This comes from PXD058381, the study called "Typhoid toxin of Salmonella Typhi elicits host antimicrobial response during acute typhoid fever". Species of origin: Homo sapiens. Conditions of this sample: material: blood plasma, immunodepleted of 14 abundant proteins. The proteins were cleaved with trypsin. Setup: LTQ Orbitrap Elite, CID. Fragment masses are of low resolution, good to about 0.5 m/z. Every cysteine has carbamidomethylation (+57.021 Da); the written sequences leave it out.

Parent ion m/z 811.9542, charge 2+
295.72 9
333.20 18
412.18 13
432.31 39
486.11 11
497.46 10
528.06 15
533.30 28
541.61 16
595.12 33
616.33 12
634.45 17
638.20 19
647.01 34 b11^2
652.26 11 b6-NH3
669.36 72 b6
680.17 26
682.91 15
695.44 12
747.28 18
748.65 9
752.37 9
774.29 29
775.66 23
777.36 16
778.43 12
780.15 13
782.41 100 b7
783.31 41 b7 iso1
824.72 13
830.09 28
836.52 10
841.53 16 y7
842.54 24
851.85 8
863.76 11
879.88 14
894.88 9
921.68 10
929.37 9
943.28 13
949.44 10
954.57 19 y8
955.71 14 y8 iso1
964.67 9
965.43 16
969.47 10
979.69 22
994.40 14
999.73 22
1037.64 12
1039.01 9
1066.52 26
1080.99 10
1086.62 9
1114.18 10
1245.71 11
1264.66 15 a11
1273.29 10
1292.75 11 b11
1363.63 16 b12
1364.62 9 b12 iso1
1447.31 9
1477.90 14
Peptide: (fo)-RAQLGDLPWQVAIK [0.50]